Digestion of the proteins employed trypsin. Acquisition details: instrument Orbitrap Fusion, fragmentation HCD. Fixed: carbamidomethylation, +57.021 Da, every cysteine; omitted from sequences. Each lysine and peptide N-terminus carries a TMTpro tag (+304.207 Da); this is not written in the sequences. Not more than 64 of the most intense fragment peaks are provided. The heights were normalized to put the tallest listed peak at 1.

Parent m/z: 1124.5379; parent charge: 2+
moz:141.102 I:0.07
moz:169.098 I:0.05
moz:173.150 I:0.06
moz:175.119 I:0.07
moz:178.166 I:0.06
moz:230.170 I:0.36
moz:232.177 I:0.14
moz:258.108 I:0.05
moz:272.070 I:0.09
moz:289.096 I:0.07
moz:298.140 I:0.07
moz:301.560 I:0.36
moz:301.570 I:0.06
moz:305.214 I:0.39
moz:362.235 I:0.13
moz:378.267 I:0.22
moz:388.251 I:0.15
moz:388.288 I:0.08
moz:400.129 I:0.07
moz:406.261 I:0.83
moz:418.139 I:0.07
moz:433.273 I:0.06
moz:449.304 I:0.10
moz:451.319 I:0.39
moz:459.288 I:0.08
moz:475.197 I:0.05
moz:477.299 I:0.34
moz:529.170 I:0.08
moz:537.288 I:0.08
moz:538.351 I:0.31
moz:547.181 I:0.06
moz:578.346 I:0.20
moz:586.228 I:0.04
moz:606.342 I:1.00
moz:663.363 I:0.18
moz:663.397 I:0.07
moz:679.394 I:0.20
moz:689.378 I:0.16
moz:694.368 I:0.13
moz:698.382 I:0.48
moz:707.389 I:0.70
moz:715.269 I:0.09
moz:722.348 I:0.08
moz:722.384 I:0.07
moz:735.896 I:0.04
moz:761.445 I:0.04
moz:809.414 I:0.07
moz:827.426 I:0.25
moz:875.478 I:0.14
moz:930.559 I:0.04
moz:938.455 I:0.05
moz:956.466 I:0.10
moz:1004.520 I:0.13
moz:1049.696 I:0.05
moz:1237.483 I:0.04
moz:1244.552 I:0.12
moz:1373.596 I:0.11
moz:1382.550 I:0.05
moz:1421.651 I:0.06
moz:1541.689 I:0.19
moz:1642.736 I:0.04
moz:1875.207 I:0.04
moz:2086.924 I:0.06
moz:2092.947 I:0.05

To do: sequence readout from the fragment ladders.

With a charge of 2+, the precursor at m/z 1124.5379 amounts to 2247.061 Da as a neutral molecule.

The y ions, taken from the C-terminus, build up from water plus a proton (19.018):
y1 451.319: +432.301 = K(+304.21)
y2 538.351: +87.032 = S
y3 698.382: +160.031 = C(+57.02)
y4 827.426: +129.044 = E
y5 956.466: +129.040 = E
y7 1244.552: +288.086 = a gap that fits C(+57.02) + Q (order open)
y8 1373.596: +129.044 = E
y10 1541.689: +168.093 = a gap that fits A + P (order open)
y11 1642.736: +101.047 = T
Subtract the last y ion from the whole peptide (MH+): 605.33 = a gap that fits D + W, after taking off the terminal +304.21 (order open)

Series: b; read from: N-terminus; start: a proton (1.007):
b1 406.261: +405.254 = T with the terminal +304.21
b2 477.299: +71.038 = A
b3 606.342: +129.043 = E
b4 707.389: +101.047 = T
b6 875.478: +168.089 = a gap that fits A + P (order open)
b7 1004.520: +129.042 = E
b 1421.651: +417.131 = a gap (residues unknown)

What the steps support is TAET[168.089 Da]E[288.086 Da]EECSK; they leave the rest open.

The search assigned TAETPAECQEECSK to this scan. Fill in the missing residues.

168.089 = PA (calculated 168.090)
288.086 = C(cam)Q (calculated 288.089)
The peptide's calculated mass is 2247.064 Da.

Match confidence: very strong, 99%
Annotation:
y1	451.319
y2	538.351
y3	698.382
y4	827.426
y5	956.466
y7	1244.552
y8	1373.596
y10	1541.689
y11	1642.736
b1	406.261
b2	477.299
b3	606.342
b4	707.389
b6	875.478
b7	1004.520
b10	1421.651
y4-H2O	809.414
y5-H2O	938.455
b2-H2O	459.288
b4-H2O	689.378
a1	378.267
a2	449.304
a3	578.346
a4	679.394
int PA-CO	141.102
int PA	169.098
int QE	258.108
int CQ	289.096
int PAE	298.140
int ECQ-H2O	400.129
int ECQ	418.139
int ECQE	547.181
int PAECQ	586.228
int PAECQE	715.269
cleaved tag	305.214